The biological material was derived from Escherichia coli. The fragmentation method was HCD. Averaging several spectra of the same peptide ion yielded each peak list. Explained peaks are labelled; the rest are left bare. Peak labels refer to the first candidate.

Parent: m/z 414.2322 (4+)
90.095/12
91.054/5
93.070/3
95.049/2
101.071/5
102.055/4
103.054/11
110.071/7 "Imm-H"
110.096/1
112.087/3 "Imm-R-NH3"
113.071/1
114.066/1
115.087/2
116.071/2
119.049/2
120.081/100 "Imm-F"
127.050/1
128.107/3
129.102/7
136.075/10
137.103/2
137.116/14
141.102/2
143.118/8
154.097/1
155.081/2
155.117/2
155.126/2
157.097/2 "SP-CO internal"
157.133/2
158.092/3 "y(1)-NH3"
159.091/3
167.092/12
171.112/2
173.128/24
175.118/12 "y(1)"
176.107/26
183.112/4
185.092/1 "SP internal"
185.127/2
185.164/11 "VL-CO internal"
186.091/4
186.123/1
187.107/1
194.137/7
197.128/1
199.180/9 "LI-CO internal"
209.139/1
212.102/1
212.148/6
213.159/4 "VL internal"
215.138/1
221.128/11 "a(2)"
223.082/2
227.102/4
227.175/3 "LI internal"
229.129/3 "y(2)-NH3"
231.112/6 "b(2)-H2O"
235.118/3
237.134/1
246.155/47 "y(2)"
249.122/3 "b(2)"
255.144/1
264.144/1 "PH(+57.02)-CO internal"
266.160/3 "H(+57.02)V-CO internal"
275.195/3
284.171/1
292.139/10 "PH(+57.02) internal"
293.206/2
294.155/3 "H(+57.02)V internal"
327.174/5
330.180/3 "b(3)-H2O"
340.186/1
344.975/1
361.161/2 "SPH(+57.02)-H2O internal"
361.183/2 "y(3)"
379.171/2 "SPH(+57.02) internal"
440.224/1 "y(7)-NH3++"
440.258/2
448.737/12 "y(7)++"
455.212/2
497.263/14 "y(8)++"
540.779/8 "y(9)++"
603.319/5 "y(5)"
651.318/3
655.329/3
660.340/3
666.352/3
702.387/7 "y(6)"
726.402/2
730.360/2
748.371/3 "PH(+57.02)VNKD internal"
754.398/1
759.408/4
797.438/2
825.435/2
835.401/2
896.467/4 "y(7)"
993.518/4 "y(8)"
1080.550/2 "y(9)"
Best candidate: FTVLISPH(+57.02)VNKDAR
Posterior probability: 90%
Alternative assignments: FTVLISPHVNK(+57.02)DAR 10%
PTMs: carbamidomethylation on H8
Chemical formula: C74H120N22O21
Monoisotopic mass: 1652.8998 Da
Explained intensity: 54%
Bonds covered: 9 of 13
Source protein: Small ribosomal subunit protein uS10 (rpsJ, P0A7R5)
Position in protein: 49-62